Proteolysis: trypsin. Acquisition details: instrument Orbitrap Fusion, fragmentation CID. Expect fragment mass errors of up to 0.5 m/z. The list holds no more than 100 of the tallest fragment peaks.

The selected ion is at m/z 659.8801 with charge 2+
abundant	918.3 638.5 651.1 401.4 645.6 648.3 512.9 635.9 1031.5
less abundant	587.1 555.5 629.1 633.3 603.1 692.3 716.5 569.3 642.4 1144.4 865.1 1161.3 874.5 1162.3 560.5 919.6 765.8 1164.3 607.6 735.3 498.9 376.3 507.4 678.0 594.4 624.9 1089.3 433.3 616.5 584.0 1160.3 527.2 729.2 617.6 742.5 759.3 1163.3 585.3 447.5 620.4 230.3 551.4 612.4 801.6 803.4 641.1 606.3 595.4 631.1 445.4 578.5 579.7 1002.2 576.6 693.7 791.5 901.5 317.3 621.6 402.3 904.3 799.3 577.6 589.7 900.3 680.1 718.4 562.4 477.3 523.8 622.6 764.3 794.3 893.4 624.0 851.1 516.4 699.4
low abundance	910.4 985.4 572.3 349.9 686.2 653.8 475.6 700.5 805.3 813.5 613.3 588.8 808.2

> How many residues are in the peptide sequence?
It has 10 residues.

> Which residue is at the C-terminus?
Residue: arginine (R).

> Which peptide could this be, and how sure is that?
[TMT6plex]-SQGTLSDLLR
Chance of being right: 0.99

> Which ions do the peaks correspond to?
317.3 (b1) | 401.4 (y3) | 402.3 (y3 M+1) | 516.4 (y4) | 585.3 (b4-H2O or y5-H2O) | 603.1 (b4 or y5) | 651.1 (precursor-H2O++) | 716.5 (y6 or b5) | 799.3 (y7-H2O) | 803.4 (b6) | 874.5 (y8) | 900.3 (b7-H2O) | 901.5 (b7-NH3) | 918.3 (b7) | 985.4 (y9-NH3) | 1031.5 (b8) | 1144.4 (b9)

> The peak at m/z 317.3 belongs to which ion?
The annotation at m/z 317.3 is b1, which stands for the first residue (S), charge 1+.

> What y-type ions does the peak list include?
y3, y4 and y8.

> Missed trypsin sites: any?
Missed cleavages: none.